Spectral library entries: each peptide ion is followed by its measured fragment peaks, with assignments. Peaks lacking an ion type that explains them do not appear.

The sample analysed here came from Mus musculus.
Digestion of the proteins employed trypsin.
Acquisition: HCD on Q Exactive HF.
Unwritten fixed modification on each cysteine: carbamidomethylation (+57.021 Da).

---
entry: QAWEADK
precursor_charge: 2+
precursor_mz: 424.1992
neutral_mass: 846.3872
MZ: [129.102,130.086,147.112,159.091,172.107,182.092,183.076,262.138,316.137,333.175,369.154,415.194,444.207,462.217,497.213,568.250,648.297,683.275,719.334]
abundance: [96,49,83,100,16,36,14,36,21,53,14,59,28,45,17,10,37,19,12]
ann: ["y1-H2O","y1-NH3","y1","imm. W","a2","b2-H2O","b2-NH3","y2","y5-NH3^2","y3","b3-NH3","precursor-H2O^2","y4-H2O","y4","b4-H2O","b5-H2O","y5","b6-H2O","y6"]
Conf.: confident, 99%

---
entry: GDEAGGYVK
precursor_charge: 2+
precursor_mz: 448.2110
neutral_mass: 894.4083
MZ: [129.102,130.086,136.075,145.060,147.112,173.055,246.180,523.285,594.326]
abundance: [89,50,47,15,100,24,18,28,28]
ann: ["y1-H2O","y1-NH3","imm. Y","a2","y1","b2","y2","y5","y6"]
Conf.: confident, 99%

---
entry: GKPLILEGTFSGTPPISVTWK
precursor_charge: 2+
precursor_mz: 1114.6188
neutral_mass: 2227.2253
MZ: [129.102,147.112,159.091,183.148,186.123,211.143,308.195,324.227,333.191,379.232,396.259,434.238,437.310,481.348,492.316,509.342,533.307,566.352,595.341,620.337,622.427,751.469,927.526,1028.575,1085.596,1172.625,1301.702,1319.691,1477.763,1606.804,1719.889]
abundance: [18,10,9,19,14,52,12,51,22,9,10,33,17,11,12,26,11,18,10,26,14,15,100,9,18,24,26,17,33,26,27]
ann: ["y1-H2O","y1","imm. W","int PL-CO","b2","int PL","int PPI","int PLI","y2","b4-NH3","b4","y3","int PLIL","a5","b5-NH3","b5","y4","int PLILE","int PPISVT","y5","b6","b7","y8","y9","y10","y11","b13","y12","y14","y15","y16"]
Conf.: confident, 99%

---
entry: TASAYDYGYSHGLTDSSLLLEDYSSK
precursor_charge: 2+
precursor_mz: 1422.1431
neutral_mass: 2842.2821
MZ: [129.102,136.075,147.112,173.091,234.143,242.112,260.122,313.149,321.175,437.164,466.227,484.238,591.239,599.264,609.249,728.306,841.390,954.474,1118.021,1118.521,1216.484,1241.621,1273.507,1386.589,1413.639,1457.695,1602.664,1603.666,1627.799,1628.802,1764.857,1765.860,1851.890,1852.893]
abundance: [23,33,25,21,47,16,16,34,76,19,17,100,17,81,25,85,79,44,18,42,20,35,18,21,38,24,20,23,36,48,19,27,19,27]
ann: ["y1-H2O","imm. Y","y1","b2","y2","b3-H2O","b3","b4-H2O","y3","int SAYD","y4-H2O","y4","b6-H2O","y5","b6","y6","y7","y8","y20^2","y20^2 M+1","b11","y11","b12","b13","precursor-NH3^2","y13","b15","b15 M+1","y15","y15 M+1","y16","y16 M+1","y17","y17 M+1"]
Conf.: confident, 99%

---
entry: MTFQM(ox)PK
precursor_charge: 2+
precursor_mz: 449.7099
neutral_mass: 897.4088
MZ: [120.080,129.102,130.086,147.112,205.099,215.084,233.094,244.164,327.201,391.199,519.258,602.327,666.326,703.374,767.373]
abundance: [100,26,11,16,25,6,9,22,8,11,12,22,26,21,22]
ann: ["imm. F","y1-H2O","y1-NH3","y1","a2","b2-H2O","b2","y2","y3-CH4SO","y3","y4","y5-CH4SO","y5","y6-CH4SO","y6"]
Conf.: confident, 99%